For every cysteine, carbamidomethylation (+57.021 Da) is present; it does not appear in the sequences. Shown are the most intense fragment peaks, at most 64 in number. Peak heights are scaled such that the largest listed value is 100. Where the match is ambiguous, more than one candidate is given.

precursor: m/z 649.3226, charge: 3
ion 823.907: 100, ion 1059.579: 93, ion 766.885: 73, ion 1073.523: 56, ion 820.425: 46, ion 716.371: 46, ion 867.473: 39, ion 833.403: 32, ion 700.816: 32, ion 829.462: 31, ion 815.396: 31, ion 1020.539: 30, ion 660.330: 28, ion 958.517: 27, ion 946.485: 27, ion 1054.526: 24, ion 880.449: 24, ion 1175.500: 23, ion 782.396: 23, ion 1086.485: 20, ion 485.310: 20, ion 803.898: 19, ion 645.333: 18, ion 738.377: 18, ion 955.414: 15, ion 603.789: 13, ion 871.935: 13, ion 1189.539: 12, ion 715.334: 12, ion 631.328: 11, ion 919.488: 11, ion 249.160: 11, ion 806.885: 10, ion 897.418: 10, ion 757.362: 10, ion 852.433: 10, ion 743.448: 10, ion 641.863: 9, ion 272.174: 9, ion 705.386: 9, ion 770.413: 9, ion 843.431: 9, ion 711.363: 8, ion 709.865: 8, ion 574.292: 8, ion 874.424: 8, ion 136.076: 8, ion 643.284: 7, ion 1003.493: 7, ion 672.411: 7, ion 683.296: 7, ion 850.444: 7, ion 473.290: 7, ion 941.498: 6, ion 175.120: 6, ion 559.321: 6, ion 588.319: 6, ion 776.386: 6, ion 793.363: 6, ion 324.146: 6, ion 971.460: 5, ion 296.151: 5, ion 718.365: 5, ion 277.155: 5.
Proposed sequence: DALNGGVLGEEYYHRPR (very high, 99%)
Formula: C85H128N26O27
Monoisotopic mass: 1944.9442 Da
Share of listed intensity explained: 29%
Backbone bonds with an ion: 9 of 16
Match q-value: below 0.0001
Neutral mass: 1944.946 Da
Assignments: 136.08 -> immonium Y, 175.12 -> y1, 272.17 -> y2, 603.79 -> y9^2, 660.33 -> y10^2, 709.87 -> y11^2, 711.36 -> y5-NH3, 738.38 -> y12^2, 766.89 -> y13^2, 815.40 -> y14-NH3^2, 823.91 -> y14^2, 871.94 -> y15-NH3^2, 874.42 -> y6-NH3, 880.45 -> y15^2, 1189.54 -> y9-NH3

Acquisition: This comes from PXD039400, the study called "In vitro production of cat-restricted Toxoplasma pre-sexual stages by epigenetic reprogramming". Species listed for the study: Homo sapiens and Toxoplasma gondii RH. Sample conditions: strain: RH AP2XII-1 mAID / AP2XI-2 mAID; material: infected human foreskin fibroblast cells; genotype: AP2XII-1 and AP2XI-2 conditional double knockdown (auxin-inducible degron); treatment: indole-3-acetic acid (AP2 depletion); time: 48 h; medium: DMEM with 10% fetal bovine serum. Peptides were generated by digestion with trypsin. Analysis was carried out on Q Exactive HF.